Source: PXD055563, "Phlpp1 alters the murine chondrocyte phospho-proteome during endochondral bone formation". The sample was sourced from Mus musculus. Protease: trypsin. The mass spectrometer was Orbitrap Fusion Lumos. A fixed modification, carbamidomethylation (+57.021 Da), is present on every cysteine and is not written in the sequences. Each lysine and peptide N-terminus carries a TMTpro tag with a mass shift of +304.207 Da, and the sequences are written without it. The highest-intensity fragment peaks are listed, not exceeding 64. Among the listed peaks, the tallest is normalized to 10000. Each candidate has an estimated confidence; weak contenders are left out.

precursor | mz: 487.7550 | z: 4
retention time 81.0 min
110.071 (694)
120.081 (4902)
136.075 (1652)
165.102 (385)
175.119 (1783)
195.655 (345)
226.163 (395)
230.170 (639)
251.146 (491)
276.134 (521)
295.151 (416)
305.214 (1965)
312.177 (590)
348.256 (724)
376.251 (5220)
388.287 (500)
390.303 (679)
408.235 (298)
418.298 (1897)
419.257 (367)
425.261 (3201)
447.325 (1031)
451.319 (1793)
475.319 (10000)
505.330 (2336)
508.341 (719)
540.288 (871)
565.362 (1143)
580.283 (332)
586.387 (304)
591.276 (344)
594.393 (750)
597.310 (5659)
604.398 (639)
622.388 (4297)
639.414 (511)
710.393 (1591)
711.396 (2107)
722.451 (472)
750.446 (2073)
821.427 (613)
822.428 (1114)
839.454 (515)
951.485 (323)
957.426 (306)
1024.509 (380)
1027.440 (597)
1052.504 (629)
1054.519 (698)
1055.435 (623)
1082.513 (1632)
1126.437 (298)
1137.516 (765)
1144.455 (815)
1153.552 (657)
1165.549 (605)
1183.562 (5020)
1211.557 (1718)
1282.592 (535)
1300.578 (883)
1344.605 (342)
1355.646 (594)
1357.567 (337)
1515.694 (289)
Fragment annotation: 136.075 imm(Y); 226.163 y1²⁺; 305.214 intact tag; 390.303 a1; 418.298 b1; 451.319 y1; 505.330 b2; 508.341 y2; 565.362 y3; 586.387 b3-H2O; 591.276 y8²⁺; 604.398 b3; 1183.562 a7; 1211.557 b7; 1282.592 b8; 1344.605 y9
First choice: ISVYYNEATGGK and a calcium ion in place of two protons (+37.947 Da), position not fixed by the fragments
Certainty: good
Protein: Tubulin beta-5 chain (Tubb5, P99024)
Protein's organism: Mus musculus